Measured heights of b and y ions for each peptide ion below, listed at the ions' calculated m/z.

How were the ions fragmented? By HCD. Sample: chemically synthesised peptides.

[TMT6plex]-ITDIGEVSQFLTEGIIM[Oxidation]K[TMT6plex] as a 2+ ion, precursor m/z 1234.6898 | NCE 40
343.254/260 (b1),376.276/260 (y1),
444.302/120 (b2),523.311/50 (y2),
559.329/999 (b3),636.395/60 (y3),
672.413/220 (b4),729.434/160 (b5),
806.501/40 (y5),858.477/549 (b6),
957.545/240 (b7),1036.591/30 (y7),
1044.578/130 (b8),1172.636/180 (b9),
1319.704/160 (b10),1432.788/90 (b11),
1533.836/30 (b12),1662.879/40 (b13),
1719.900/30 (b14),1832.984/30 (b15)

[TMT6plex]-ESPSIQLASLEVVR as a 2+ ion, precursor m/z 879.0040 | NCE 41
175.119/909 (y1),274.187/140 (y2),
359.213/999 (b1),373.256/380 (y3),
446.245/559 (b2),502.298/100 (y4),
543.298/40 (b3),615.382/90 (y5),
630.330/609 (b4),702.414/140 (y6),
743.414/470 (b5),773.452/200 (y7),
871.472/679 (b6),886.536/200 (y8),
984.556/180 (b7),1014.594/190 (y9),
1055.593/110 (b8),1127.678/90 (y10),
1142.625/90 (b9),1214.710/90 (y11),
1255.710/20 (b10),1311.763/350 (y12),
1384.752/50 (b11),1398.795/260 (y13)

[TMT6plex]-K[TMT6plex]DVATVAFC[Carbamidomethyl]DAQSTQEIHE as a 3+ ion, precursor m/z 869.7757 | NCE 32
148.060/42 (y1),285.119/822 (y2),
294.218/31 (b1^2+),351.731/385 (b2^2+),
398.203/156 (y3),401.265/125 (b3^2+),
436.784/187 (b4^2+),487.308/583 (b5^2+),
527.246/62 (y4),536.842/614 (b6^2+),
572.361/999 (b7^2+),587.428/62 (b1),
645.895/364 (b8^2+),655.305/62 (y5),
702.455/104 (b2),725.910/146 (b9^2+),
756.352/42 (y6),783.424/541 (b10^2+),
801.523/42 (b3),818.942/302 (b11^2+),
843.384/125 (y7),872.561/94 (b4),
882.971/239 (b12^2+),926.487/83 (b13^2+),
971.443/31 (y8),973.608/83 (b5),
977.011/52 (b14^2+),1041.041/42 (b15^2+),
1042.480/62 (y9),1072.677/94 (b6),
1105.562/104 (b16^2+),1143.714/135 (b7),
1157.507/62 (y10),1162.104/42 (b17^2+),
1290.782/42 (b8),1317.538/73 (y11)

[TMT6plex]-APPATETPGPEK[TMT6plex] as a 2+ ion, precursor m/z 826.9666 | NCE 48
301.207/999 (b1),376.276/739 (y1),
398.260/180 (b2),566.350/60 (b4),
602.371/430 (y3),659.393/390 (y4),
667.398/30 (b5),756.445/719 (y5),
796.440/40 (b6),857.493/60 (y6),
897.488/10 (b7),986.536/10 (y7)

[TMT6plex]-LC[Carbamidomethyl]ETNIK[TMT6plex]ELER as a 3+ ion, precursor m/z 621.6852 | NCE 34
175.119/999 (y1),304.162/44 (y2),
343.254/222 (b1),417.246/311 (y3),
452.277/44 (y5^2+),503.285/111 (b2),
508.819/89 (y6^2+),546.288/67 (y4),
565.840/67 (y7^2+),616.364/710 (y8^2+),
632.328/266 (b3),659.384/333 (b7^2+),
680.885/67 (y9^2+),723.905/577 (b8^2+),
733.375/67 (b4),760.901/355 (y10^2+),
780.447/200 (b9^2+),844.968/599 (b10^2+),
847.418/178 (b5),960.502/44 (b6)

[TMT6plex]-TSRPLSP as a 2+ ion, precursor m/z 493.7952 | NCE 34
116.071/775 (y1),203.103/685 (y2),
316.187/45 (y3),331.218/213 (b1),
392.748/337 (b5^2+),413.239/146 (y4),
418.250/79 (b2),436.264/999 (b6^2+),
574.351/191 (b3),656.373/202 (y6),
784.488/45 (b5),871.520/45 (b6)